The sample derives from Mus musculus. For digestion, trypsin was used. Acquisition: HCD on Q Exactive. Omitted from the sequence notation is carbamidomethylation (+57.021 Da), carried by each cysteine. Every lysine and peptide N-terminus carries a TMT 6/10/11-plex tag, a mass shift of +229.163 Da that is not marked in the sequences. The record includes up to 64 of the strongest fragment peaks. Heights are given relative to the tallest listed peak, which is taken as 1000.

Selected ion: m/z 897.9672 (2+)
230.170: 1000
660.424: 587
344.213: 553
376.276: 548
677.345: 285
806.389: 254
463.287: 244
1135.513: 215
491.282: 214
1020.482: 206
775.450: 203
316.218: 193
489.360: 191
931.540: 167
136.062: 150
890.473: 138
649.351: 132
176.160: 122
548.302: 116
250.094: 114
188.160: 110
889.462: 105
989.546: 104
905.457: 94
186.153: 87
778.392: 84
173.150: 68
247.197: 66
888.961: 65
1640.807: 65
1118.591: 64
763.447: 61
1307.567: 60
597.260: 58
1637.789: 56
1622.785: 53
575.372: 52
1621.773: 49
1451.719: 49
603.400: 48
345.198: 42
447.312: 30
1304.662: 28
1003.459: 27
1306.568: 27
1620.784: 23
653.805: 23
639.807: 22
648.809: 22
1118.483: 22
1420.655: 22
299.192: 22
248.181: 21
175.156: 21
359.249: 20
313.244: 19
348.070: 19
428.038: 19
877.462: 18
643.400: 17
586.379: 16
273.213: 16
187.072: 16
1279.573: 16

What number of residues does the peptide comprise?
Residues: 12.

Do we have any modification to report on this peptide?
No modifications to list.

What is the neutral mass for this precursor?
M = (m/z − 1.00728) × 2 = 1793.920 Da.

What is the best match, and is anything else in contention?
NFGEEVDDGNLK, 0.99

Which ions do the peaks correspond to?
internal GE at 187.07; cleaved tag at 230.17; a1 at 316.22; b1 at 344.21; y1-NH3 at 359.25; y1 at 376.28; a2 at 463.29; y2 at 489.36; b2 at 491.28; b3 at 548.30; y3-NH3 at 586.38; y3 at 603.40; y4-NH3 at 643.40; a4 at 649.35; y4 at 660.42; b4 at 677.35; y5 at 775.45; a5 at 778.39; b5 at 806.39; a6 at 877.46; p-H2O(2+) at 888.96; p-NH3(2+) at 889.46; y6 at 890.47; b6 at 905.46; y7 at 989.55; b7-NH3 at 1003.46; b7 at 1020.48; b8-NH3 at 1118.48; y8 at 1118.59; b8 at 1135.51; y10 at 1304.66; b10 at 1306.57; y11 at 1451.72

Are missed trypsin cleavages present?
None.

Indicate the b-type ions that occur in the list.
b1, b2, b3, b4, b5, b6, b7, b8 and b10.

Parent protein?
Polyadenylate-binding protein (Pabpc4, Q6PHQ9), residues 197 to 208.